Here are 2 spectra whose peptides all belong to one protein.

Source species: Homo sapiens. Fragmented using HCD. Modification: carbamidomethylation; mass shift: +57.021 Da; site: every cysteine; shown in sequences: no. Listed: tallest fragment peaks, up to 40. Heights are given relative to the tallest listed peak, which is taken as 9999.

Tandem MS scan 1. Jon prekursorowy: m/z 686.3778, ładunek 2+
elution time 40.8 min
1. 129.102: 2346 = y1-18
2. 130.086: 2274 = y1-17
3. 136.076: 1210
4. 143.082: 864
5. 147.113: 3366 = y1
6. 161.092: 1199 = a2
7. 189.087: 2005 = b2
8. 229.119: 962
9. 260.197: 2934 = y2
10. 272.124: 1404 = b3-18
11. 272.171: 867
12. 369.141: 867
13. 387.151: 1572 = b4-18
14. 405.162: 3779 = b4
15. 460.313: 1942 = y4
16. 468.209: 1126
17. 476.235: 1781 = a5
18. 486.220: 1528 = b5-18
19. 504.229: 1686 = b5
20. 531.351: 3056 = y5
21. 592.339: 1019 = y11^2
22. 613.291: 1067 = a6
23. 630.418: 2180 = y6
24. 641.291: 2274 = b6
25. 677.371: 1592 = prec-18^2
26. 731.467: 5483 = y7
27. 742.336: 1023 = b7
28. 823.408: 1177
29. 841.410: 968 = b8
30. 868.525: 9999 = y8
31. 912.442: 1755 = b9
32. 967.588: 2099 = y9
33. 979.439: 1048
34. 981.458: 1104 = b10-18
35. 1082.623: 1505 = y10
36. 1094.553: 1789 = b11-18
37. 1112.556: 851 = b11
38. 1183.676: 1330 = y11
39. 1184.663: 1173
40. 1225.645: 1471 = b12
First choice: STTDVHTVASLLK (0.99)

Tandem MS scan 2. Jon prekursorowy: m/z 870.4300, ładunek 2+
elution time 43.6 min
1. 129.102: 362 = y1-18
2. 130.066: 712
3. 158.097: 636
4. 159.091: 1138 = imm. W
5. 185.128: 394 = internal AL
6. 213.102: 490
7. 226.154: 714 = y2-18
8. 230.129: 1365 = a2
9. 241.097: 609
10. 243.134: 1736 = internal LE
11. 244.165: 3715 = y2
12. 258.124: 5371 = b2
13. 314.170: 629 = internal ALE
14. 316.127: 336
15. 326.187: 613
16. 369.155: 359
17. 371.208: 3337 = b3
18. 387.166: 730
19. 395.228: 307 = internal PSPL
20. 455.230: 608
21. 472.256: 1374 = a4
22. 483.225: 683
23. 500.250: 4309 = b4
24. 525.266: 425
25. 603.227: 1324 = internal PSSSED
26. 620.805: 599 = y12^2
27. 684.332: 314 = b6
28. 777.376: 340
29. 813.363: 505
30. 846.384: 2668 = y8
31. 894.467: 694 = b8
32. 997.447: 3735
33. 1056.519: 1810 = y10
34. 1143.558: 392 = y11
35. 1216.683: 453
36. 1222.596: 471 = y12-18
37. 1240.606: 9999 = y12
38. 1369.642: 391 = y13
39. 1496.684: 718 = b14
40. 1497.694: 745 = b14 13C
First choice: WALEPSPLPSSSEDPK (0.99)

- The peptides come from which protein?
  Rho GTPase-activating protein 22 (ARHGAP22, Q7Z5H3).

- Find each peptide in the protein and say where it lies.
  STTDVHTVASLLK (220-232), WALEPSPLPSSSEDPK (547-562).

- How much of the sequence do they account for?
  Coverage 4% (29/698 residues).